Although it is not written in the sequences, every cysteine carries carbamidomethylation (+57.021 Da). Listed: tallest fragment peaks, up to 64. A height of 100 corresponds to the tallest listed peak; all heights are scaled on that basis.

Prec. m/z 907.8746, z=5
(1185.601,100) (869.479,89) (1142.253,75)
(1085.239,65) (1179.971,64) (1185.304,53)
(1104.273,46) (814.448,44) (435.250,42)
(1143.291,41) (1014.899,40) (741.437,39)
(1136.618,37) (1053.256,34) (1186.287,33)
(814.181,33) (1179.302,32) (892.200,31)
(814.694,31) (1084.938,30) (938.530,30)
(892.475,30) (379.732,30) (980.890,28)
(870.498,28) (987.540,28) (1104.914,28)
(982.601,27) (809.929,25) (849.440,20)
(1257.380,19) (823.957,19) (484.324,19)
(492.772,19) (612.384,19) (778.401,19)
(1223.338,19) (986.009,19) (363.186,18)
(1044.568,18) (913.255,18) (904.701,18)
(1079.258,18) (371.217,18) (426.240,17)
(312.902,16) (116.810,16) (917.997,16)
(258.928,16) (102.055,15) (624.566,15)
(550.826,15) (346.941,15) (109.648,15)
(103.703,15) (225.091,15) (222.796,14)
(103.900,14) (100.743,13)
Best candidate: IRTLQEQLEN[Deamidated]GPNTQLARLQQENSILRDALNQATSQVESK (30%)
Assignments:
102.055 E immonium
363.186 y3
371.217 b6²⁺
426.240 b7-H2O²⁺
435.250 b7²⁺
484.324 b4
612.384 b5
741.437 b6
778.401 y7
849.440 y8
869.479 b7
1142.253 y31³⁺

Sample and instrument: The biological material was derived from Homo sapiens. The protein sample was treated with trypsin for digestion. For these spectra the fragmentation method was HCD.